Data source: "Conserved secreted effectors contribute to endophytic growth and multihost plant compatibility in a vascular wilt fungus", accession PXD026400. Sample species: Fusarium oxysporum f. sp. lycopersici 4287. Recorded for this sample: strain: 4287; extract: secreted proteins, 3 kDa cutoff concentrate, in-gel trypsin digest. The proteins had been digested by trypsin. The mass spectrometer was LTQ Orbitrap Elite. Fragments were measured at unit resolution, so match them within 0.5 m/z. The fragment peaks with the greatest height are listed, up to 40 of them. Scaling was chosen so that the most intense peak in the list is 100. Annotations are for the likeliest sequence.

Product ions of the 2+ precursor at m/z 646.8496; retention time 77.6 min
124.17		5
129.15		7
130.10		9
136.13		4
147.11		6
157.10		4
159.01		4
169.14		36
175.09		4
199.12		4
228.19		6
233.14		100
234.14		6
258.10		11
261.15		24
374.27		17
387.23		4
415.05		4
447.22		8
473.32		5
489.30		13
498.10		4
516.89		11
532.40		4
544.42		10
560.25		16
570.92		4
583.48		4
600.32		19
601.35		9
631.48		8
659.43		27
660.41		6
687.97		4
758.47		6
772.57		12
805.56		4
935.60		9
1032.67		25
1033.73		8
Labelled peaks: 129.15 y1-H2O; 130.10 y1-NH3; 136.13 imm. Y; 147.11 y1; 233.14 a2; 258.10 y2-NH3; 261.15 b2; 374.27 y3; 473.32 y4; 516.89 y9(2+); 544.42 y5; 659.43 y6; 660.41 y6 iso1; 772.57 y7; 935.60 y8; 1032.67 y9; 1033.73 y9 iso1
Peptide matches:
1. M[Oxidation]LPYLDAVVQK - 0.99
Modified residues: oxidation on M1
Formula: C59H97N13O17S
Theoretical neutral mass: 1291.6846 Da
Error: +0.0 ppm
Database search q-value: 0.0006
Residues the ladder does not order: M1-L2, V9-Q10